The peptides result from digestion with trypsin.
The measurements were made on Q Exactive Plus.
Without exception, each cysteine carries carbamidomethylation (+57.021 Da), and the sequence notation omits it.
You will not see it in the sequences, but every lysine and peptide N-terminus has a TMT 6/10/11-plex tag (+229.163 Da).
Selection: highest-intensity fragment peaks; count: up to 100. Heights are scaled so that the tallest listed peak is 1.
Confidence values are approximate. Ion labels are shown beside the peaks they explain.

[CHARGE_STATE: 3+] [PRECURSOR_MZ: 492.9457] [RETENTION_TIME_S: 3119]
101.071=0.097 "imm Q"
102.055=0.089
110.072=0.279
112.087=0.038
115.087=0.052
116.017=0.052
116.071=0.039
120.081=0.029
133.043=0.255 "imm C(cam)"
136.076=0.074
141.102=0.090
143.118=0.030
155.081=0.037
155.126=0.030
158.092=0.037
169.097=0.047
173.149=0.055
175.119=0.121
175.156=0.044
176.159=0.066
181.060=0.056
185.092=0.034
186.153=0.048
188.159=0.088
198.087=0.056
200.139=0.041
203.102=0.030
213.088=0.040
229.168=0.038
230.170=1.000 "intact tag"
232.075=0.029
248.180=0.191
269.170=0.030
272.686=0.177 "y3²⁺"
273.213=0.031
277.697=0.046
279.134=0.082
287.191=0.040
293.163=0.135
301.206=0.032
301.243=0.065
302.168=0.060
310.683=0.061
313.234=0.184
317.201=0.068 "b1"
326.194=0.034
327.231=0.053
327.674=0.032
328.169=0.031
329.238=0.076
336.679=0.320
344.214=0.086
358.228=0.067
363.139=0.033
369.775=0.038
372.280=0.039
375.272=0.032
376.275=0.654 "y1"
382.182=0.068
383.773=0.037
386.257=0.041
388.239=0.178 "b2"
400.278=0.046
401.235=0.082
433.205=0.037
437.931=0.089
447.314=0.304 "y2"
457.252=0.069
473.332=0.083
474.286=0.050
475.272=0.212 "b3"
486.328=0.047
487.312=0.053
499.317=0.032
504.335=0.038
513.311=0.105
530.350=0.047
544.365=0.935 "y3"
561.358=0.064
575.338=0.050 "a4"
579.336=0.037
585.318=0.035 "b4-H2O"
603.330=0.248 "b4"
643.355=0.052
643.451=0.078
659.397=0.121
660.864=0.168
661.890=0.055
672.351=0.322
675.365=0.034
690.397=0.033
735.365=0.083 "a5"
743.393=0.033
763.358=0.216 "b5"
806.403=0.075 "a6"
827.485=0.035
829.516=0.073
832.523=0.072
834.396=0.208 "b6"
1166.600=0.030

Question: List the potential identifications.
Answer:
1. SASQCAVPAK - very high

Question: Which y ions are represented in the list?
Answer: y1, y2 and y3.

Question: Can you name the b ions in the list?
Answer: b1, b2, b3, b4, b5 and b6.

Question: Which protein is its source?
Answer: Trefoil factor 3 (TFF3, F7DVQ8), residues 28 to 37.